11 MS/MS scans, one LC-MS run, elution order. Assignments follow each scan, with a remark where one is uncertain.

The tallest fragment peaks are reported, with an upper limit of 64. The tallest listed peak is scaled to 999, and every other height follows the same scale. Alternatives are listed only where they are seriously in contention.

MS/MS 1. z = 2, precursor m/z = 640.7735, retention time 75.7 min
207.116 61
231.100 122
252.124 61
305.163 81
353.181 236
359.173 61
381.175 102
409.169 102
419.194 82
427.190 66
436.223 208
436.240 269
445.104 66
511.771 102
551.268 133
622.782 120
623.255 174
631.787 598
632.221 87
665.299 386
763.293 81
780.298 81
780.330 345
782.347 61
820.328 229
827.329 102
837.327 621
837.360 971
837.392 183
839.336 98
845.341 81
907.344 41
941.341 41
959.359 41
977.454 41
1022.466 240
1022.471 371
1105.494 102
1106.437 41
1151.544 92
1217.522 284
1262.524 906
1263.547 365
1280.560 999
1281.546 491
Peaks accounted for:
837.360: y7
665.299: y5
780.330: y6
1022.466: y8
820.328: y7-NH3
436.223: y3
551.268: y4
231.100: a2
827.329: b7-H2O
305.163: y2-NH3
763.293: y6-NH3
845.341: b7
427.190: b3-NH3
941.341: b8-H2O
959.359: b8
1106.437: b9
Candidate peptides:
* EEK[Carbamidomethyl]GDNDNFR	0.70

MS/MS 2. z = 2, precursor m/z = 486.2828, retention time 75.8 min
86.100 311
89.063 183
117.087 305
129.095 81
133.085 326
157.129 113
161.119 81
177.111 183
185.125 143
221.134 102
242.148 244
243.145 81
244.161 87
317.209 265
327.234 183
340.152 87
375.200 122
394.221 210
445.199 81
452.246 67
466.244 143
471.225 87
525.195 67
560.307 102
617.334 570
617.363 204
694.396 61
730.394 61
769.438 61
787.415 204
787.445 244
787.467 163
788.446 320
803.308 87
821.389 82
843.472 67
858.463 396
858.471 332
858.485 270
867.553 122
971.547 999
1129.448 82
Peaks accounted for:
617.334: y6
858.485: y9
242.148: b3
787.445: y8
394.221: y8++
185.125: b2
375.200: y4
560.307: y5
243.145: y2-H2O
694.396: b8-NH3
Candidate peptides:
* IAGIGK[Carbamidomethyl]GGNK	0.75

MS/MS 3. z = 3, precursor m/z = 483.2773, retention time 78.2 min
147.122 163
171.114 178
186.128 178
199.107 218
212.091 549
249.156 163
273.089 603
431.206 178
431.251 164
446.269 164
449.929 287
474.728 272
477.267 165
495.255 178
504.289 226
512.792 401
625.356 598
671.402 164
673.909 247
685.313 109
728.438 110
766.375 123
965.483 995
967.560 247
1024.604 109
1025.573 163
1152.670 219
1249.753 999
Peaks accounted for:
625.356: y11++
512.792: y9++
504.289: b5-NH3
1152.670: y10
199.107: b2
171.114: a2
446.269: y4
728.438: y6
Candidate peptides:
* TPPKPQAPK[Carbamidomethyl]PTTK	0.20
* TPPK[Carbamidomethyl]PQAPKPTTK	0.15
The peaks do not settle the modification site.

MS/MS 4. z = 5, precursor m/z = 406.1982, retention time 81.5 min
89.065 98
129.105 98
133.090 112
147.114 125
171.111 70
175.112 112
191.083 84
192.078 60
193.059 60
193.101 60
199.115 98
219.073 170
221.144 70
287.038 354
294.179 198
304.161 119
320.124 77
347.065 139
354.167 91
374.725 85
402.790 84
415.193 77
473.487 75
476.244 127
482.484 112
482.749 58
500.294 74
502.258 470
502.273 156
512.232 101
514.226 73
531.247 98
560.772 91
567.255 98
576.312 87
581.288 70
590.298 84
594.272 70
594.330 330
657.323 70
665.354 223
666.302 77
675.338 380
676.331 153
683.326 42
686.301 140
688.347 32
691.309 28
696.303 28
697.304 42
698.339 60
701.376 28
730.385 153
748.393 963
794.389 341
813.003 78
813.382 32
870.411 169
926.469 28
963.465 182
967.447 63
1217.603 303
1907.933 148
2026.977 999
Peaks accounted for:
2026.977: parent
502.258: y4
1217.603: y10
963.465: y17++
676.331: y6
1907.933: y17-H2O
304.161: y2
560.772: y9++
402.790: parent-NH3^5
594.272: b6-H2O
813.382: y7
691.309: b7-H2O
926.469: y8
Candidate peptides:
* TAHQSSPTPH[Carbamidomethyl]IHSSPTER	0.35
* TAHQSSPTPHIH[Carbamidomethyl]SSPTER	0.05
The peaks do not settle the modification site.

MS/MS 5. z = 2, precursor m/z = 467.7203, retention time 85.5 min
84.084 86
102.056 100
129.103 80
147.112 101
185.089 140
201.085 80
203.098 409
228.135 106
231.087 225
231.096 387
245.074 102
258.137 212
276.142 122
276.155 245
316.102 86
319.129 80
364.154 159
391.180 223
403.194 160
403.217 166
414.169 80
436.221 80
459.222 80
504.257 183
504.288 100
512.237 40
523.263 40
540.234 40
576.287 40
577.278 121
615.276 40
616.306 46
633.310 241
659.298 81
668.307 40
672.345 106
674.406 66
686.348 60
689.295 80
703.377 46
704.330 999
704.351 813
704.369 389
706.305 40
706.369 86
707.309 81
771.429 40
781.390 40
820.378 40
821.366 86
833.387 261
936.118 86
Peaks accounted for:
704.351: y6
231.096: b2
833.387: y7
276.155: y2
633.310: y5
391.180: y3
504.257: y4
147.112: y1
102.056: imm. E
659.298: b6
129.103: y1-H2O
686.348: y6-H2O
Candidate peptides:
* TEAELDEK	0.99
Formula: C38H63N9O18 | Mass error: -3.3 ppm

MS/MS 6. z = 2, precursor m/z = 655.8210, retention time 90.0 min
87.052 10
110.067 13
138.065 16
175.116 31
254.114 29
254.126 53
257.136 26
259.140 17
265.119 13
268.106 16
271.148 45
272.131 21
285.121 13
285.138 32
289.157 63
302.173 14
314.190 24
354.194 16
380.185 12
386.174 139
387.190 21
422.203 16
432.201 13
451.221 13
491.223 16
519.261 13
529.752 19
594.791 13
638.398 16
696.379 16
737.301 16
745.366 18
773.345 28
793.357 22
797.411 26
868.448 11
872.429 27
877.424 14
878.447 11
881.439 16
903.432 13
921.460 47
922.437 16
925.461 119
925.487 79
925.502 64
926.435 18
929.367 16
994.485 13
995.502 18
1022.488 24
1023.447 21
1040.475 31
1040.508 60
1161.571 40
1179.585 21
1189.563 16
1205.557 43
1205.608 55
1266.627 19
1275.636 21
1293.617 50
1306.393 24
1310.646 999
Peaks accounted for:
386.174: b3
925.461: y9
1040.508: y10
254.126: b2-NH3
271.148: b2
175.116: y1
773.345: b8
872.429: b9
797.411: y7
1022.488: y10-H2O
1023.447: y10-NH3
1179.585: y11-NH3
259.140: y2-NH3
696.379: y6
422.203: y3-NH3
868.448: y8
Candidate peptides:
* NRN[Deamidated]GATGTVYTR	0.99
Formula: C53H87N19O20 | Mass error: -7.6 ppm | Taxon: Helicobacter pylori

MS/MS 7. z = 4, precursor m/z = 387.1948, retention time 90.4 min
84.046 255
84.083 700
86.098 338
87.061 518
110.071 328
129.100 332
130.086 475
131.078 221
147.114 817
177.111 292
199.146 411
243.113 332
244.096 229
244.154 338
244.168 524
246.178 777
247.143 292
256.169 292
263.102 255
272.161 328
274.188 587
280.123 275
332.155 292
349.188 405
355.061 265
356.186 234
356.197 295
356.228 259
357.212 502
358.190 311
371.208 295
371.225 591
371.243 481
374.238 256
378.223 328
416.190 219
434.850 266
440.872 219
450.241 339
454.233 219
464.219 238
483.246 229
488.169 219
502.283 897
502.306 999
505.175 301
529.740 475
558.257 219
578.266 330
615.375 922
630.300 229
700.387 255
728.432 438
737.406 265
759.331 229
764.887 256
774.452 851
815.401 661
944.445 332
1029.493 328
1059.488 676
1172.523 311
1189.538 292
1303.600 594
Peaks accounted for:
147.114: y1
246.178: y2
815.401: b6
357.212: y3-NH3
130.086: y1-NH3
529.740: b8++
349.188: b2
450.241: b3
86.098: imm. L/I
944.445: b7
578.266: b9-NH3++
110.071: imm. H
1172.523: b9
332.155: b2-NH3
356.228: y3-H2O
374.238: y3
700.387: b5
464.219: b7-NH3++
Candidate peptides:
* [Carbamidomethyl]-KYTIHDENNQVK	0.70

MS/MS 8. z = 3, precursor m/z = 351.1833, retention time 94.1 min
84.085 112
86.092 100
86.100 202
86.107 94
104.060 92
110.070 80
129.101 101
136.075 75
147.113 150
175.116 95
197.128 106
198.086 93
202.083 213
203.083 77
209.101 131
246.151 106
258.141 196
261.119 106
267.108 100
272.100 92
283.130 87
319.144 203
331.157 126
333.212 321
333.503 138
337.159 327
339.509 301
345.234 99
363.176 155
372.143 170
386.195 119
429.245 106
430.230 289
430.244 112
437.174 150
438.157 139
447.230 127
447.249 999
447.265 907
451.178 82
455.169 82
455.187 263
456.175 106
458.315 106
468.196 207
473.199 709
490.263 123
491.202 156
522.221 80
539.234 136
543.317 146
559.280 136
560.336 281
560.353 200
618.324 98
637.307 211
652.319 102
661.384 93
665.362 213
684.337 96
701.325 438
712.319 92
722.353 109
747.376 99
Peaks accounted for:
447.249: y4
473.199: b5-H2O
333.212: y3
430.230: y4-NH3
560.336: y5
202.083: b2
372.143: b4-H2O
491.202: b5
147.113: y1
543.317: y5-NH3
429.245: y4-H2O
261.119: a3
129.101: y1-H2O
661.384: y6
Candidate peptides:
* NSSTTLNSVK as its M+1 isotope	0.99
Formula: C42H75N13O18

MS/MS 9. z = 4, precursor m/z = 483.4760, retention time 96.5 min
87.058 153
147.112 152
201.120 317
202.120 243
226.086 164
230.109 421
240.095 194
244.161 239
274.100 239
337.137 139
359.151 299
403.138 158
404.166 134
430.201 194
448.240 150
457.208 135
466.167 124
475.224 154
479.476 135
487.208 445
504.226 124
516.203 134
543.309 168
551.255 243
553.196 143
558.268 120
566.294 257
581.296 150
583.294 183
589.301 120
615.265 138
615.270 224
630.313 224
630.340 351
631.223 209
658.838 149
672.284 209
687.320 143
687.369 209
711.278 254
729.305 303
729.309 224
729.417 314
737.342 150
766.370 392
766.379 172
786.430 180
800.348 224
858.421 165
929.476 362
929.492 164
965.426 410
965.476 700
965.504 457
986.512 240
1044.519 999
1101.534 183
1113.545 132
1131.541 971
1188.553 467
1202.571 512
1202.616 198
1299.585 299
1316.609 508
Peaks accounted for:
1044.519: y9
1131.541: y10
1202.571: y11
1316.609: y12
487.208: b4
230.109: b2
630.340: y5
729.417: y6
359.151: b3
1299.585: y12-NH3
202.120: a2
274.100: ASD internal
800.348: b7
615.270: b5
729.309: b6
543.309: y4
929.492: y8
147.112: y1
1113.545: y10-H2O
Candidate peptides:
* [Carbamidomethyl]-TAEQQNASDAEVSHMKK	0.70

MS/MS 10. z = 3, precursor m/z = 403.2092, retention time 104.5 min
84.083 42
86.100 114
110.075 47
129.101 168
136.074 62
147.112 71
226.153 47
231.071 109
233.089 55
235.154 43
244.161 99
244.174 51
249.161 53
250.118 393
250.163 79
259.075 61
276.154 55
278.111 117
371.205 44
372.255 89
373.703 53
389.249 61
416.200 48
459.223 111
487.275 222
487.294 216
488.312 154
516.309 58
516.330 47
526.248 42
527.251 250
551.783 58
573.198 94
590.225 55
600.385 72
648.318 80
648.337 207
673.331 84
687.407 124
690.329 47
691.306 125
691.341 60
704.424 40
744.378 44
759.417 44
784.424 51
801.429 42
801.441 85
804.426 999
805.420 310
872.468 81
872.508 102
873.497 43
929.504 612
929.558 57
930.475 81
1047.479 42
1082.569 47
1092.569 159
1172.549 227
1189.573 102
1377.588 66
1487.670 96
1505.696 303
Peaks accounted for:
929.504: y9
250.118: a2
487.294: y4
129.101: y1-H2O
1092.569: y10
687.407: y6
278.111: b2
244.161: y2
372.255: y3
801.441: y7
872.468: y8
147.112: y1
136.074: imm. Y
590.225: b6-NH3
784.424: y7-NH3
226.153: y2-H2O
Candidate peptides:
* NYGANSIDKPK as its M+1 isotope	0.99
Formula: C52H83N15O18

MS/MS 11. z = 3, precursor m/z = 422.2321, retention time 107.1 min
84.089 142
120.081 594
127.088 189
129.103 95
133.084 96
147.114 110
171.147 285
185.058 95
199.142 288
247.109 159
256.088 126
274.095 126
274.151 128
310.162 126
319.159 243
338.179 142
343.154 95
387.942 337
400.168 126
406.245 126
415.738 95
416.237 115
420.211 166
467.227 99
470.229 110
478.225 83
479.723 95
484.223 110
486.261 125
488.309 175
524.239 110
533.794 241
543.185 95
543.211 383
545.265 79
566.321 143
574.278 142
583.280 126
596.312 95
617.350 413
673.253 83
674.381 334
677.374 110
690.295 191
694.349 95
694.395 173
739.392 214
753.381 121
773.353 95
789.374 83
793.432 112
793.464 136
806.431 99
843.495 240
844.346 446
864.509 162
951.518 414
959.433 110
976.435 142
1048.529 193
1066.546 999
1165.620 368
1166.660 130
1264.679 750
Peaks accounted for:
1066.546: y9
951.518: y8
1165.620: y10
199.142: b2
171.147: a2
1048.529: y9-H2O
694.395: y5
864.509: y7
566.321: y4
793.464: y6
416.237: parent-H2O+++
147.114: y1
677.374: y5-NH3
129.103: y1-H2O
Candidate peptides:
* VVDSAVQK[Carbamidomethyl]AYK	0.70

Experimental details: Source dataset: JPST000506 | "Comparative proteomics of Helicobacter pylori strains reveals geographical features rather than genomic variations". Conditions of this sample: organism: Helicobacter pylori. Digestion was done with trypsin.